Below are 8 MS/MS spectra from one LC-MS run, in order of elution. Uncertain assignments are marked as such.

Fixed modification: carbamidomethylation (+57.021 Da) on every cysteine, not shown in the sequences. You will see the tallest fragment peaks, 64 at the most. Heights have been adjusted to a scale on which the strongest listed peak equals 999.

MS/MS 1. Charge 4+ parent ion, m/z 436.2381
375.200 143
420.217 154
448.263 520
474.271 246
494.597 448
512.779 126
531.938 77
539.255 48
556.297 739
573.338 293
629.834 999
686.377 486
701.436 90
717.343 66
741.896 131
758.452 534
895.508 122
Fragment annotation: 375.200 y_3, 420.217 y_11^3, 448.263 y_8^2, 474.271 y_4, 512.779 y_9^2, 556.297 y_10^2, 573.338 y_5, 629.834 y_11^2, 686.377 y_12^2, 701.436 y_6, 741.896 y_13-NH3^2, 758.452 y_7, 895.508 y_8
Proposed peptide: LEQLFSEHGKVVEAR [very high, 99%]
Chemical formula: C77H124N22O24
Error: +4.2 ppm
Cleavages seen: 10 of 14
Stretches of unproven order: L1-Q3, E13-R15

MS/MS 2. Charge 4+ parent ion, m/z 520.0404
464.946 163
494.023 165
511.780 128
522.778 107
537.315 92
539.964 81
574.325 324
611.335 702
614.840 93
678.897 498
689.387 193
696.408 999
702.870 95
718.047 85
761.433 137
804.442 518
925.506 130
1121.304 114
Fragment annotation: 574.325 y_15^3, 689.387 y_6, 696.408 y_12^2, 804.442 y_14^2, 925.506 y_8
Proposed peptide: NLELSEPIKQHVEEKVGK [high, 90%]
Chemical formula: C91H153N25O30
Error: +5.3 ppm
Cleavages seen: 5 of 17
Stretches of unproven order: N1-E3, S5-E6, P7-Q10, H11-V12, E13-K18

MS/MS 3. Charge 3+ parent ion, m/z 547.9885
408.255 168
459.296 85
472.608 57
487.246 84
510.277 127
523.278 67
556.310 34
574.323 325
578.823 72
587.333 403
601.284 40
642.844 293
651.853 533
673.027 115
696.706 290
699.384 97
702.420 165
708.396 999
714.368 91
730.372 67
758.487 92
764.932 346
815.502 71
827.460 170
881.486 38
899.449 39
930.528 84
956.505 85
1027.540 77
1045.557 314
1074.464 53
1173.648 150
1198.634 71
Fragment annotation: 408.255 y_8^2, 459.296 y_5, 523.278 y_10^2, 556.310 y_6-H2O, 574.323 y_6, 578.823 y_11-NH3^2, 587.333 y_11^2, 642.844 y_12-H2O^2, 651.853 y_12^2, 699.384 y_13-H2O^2, 702.420 y_7, 708.396 y_13^2, 764.932 y_14^2, 815.502 y_8, 827.460 b_7, 930.528 y_9, 1027.540 y_10-H2O, 1045.557 y_10, 1173.648 y_11
Proposed peptide: LLIEKDDLKDVAAAK [very high, 99%]
Chemical formula: C73H128N18O24
Error: +5.3 ppm
Cleavages seen: 10 of 14
Stretches of unproven order: V11-K15

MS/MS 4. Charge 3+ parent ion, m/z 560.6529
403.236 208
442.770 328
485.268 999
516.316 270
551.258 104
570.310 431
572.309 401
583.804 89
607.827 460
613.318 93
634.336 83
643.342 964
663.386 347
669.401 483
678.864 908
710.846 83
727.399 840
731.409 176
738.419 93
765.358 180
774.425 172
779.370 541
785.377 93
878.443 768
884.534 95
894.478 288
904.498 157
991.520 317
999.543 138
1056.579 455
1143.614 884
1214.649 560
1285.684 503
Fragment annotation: 442.770 y_7^2, 485.268 y_14^3, 572.309 y_10^2, 607.827 y_11^2, 634.336 y_12-H2O^2, 643.342 y_12^2, 663.386 b_8-H2O, 669.401 y_5, 678.864 y_13^2, 727.399 y_14^2, 884.534 y_7, 999.543 y_8, 1056.579 y_9, 1143.614 y_10, 1214.649 y_11, 1285.684 y_12
Proposed peptide: LIPAAASGDSKVFYLK [very high, 99%]
Chemical formula: C79H126N18O22
Error: +4.4 ppm
Cleavages seen: 9 of 15
Stretches of unproven order: S10-K11, V12-K16

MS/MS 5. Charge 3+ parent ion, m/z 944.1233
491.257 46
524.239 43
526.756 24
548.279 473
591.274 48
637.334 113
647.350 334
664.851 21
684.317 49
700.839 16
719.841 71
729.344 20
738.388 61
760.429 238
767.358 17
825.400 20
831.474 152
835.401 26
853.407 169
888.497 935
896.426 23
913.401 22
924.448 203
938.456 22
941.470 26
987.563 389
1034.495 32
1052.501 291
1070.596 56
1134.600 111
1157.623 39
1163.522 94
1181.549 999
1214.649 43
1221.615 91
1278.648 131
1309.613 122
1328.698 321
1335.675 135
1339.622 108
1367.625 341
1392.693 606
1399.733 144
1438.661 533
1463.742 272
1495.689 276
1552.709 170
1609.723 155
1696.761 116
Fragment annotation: 491.257 y_4, 524.239 b_5, 526.756 b_10^2, 548.279 y_5, 591.274 b_11^2, 637.334 b_6, 647.350 y_6, 684.317 b_12^2, 719.841 b_13^2, 738.388 b_7, 760.429 y_7, 825.400 y_17^2, 831.474 y_8, 835.401 b_8-H2O, 853.407 b_8, 888.497 y_9, 913.401 b_18-H2O^2, 924.448 b_9, 938.456 precursor-NH3^3, 987.563 y_10, 1034.495 b_10-H2O, 1052.501 b_10, 1070.596 y_11-CH4SO, 1134.600 y_11, 1157.623 y_12-CH4SO, 1163.522 b_11-H2O, 1181.549 b_11, 1214.649 y_13-CH4SO, 1221.615 y_12, 1278.648 y_13, 1328.698 y_15-CH4SO, 1335.675 y_14, 1367.625 b_12, 1392.693 y_15, 1399.733 y_16-CH4SO, 1438.661 b_13, 1463.742 y_16, 1495.689 b_14, 1552.709 b_15, 1609.723 b_16, 1696.761 b_17
Proposed peptide: DAVTHLTDAQEWAGGGSM(+15.99)VGALVGSTQR [very high, 99%]
Chemical formula: C118H188N36O43S
Error: +4.6 ppm
Cleavages seen: 20 of 27
Stretches of unproven order: D1-H5, S25-R28

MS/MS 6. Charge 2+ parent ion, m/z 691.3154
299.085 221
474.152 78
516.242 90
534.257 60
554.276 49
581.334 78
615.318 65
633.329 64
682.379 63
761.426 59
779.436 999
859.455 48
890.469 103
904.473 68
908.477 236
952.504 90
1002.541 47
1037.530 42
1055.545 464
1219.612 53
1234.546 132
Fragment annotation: 474.152 b_4, 633.329 y_6-H2O, 761.426 y_7-H2O, 779.436 y_7, 890.469 y_8-H2O, 908.477 y_8, 1037.530 y_9
Proposed peptide: NDDEEKM(+15.99)KSAAK [very low, 35%]

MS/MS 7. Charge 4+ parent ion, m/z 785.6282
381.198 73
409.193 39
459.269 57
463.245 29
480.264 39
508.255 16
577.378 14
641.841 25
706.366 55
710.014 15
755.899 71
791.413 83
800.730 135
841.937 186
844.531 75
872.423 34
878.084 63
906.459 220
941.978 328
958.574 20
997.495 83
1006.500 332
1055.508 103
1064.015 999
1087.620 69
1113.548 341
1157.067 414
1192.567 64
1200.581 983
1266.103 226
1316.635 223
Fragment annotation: 409.193 b_4, 459.269 y_4, 480.264 a_5, 508.255 b_5, 641.841 y_10^2, 706.366 y_11^2, 755.899 y_12^2, 791.413 y_13^2, 800.730 y_21^3, 841.937 y_14^2, 878.084 y_23^3, 906.459 y_15^2, 941.978 y_16^2, 997.495 y_17-H2O^2, 1006.500 y_17^2, 1055.508 y_18-NH3^2, 1064.015 y_18^2, 1113.548 y_19^2, 1157.067 y_20^2, 1200.581 y_21^2, 1266.103 y_22^2, 1316.635 y_23^2
Proposed peptide: GFGFVTMSSVDEAETAVEKFNRYDLNGR [very high, 99%]
Chemical formula: C137H207N37O46S
Error: +3.8 ppm
Cleavages seen: 16 of 27
Stretches of unproven order: G1-F4, K19-D24, L25-R28

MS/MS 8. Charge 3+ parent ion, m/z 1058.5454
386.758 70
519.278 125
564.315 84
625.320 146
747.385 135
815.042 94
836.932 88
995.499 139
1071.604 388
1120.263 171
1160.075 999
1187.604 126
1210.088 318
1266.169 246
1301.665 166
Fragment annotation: 519.278 y_4, 625.320 b_6-H2O, 747.385 y_6, 995.499 y_18^2, 1071.604 y_9, 1160.075 y_21^2, 1266.169 y_23^2, 1301.665 y_24^2
Proposed peptide: SIIEEALVTVEGFNGGEEIDPVKLDGTWR [low, 60%]

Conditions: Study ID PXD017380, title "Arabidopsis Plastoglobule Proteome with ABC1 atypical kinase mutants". Sampled organism(s): Arabidopsis thaliana. Conditions of this sample: strain: Col-0; time: 2.5 weeks growth; medium: soil, 16 hour photoperiod. Peptides were produced with trypsin as the protease. Spectra from Q Exactive.